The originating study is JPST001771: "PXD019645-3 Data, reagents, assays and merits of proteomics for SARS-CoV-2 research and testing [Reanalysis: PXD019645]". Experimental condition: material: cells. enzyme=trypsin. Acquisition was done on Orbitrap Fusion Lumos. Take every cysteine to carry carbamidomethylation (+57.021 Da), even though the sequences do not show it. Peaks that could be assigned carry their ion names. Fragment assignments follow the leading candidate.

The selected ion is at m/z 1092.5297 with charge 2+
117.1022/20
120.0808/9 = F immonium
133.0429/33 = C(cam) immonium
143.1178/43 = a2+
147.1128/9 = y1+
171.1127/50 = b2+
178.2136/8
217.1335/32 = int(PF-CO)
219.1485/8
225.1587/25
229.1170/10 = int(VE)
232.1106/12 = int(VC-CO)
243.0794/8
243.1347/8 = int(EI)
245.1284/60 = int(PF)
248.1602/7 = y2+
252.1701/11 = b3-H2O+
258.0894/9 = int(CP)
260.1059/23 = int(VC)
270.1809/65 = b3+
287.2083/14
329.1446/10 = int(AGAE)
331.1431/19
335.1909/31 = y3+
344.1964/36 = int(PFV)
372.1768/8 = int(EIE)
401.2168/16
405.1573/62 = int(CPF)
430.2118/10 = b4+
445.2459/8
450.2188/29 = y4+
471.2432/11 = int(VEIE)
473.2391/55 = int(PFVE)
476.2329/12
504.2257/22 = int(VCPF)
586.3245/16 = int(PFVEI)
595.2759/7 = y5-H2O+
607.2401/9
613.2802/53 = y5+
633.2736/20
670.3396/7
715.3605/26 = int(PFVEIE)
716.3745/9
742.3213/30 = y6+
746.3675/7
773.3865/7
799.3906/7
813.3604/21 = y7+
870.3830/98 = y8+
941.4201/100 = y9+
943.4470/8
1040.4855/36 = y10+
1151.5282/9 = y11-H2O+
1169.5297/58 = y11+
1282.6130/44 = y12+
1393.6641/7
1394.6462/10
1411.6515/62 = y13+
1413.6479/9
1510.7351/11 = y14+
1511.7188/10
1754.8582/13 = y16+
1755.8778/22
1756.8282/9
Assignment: GIVCPFVEIEVAGAEYDSTK
How sure: firm
Not ruled out: n/a
Chemical formula: C97H150N22O33S | Calculated mass: 2183.0456 Da | Error: -0.4 ppm | Cleavages seen: 17 of 19 | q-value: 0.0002 | Measured neutral mass: 2183.045 Da